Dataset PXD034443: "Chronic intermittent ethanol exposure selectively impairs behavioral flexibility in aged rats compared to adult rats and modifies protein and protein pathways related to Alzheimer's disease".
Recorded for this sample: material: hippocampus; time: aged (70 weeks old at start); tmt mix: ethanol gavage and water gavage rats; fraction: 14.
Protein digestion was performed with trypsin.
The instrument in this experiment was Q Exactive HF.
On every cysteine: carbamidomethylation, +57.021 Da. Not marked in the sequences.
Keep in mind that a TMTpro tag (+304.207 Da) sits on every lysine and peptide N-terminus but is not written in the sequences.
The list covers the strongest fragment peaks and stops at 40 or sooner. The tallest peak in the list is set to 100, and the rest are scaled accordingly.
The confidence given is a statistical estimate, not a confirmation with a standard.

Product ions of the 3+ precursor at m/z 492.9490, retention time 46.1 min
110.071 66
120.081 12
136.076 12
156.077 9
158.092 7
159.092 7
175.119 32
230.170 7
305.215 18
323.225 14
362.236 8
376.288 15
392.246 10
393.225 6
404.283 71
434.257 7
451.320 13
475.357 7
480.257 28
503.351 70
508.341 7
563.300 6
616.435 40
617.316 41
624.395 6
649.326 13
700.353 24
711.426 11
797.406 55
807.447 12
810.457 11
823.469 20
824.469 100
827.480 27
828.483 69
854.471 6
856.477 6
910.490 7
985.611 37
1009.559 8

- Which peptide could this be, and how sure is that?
  VVLPM[+15.9949]HSFAR (prob. 0.99)

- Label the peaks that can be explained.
    110.071 immonium H
  120.081 immonium F
  158.092 y1-NH3
  175.119 y1
  305.215 tag ion
  376.288 a1
  393.225 y3
  404.283 b1
  475.357 a2
  480.257 y4
  503.351 b2
  616.435 b3
  617.316 y5
  700.353 y6-CH4SO
  797.406 y7-CH4SO
  910.490 y8-CH4SO
  1009.559 y9-CH4SO

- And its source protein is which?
  Trafficking protein particle complex subunit 10 (Trappc10, F1MAQ4), residues 578 to 587.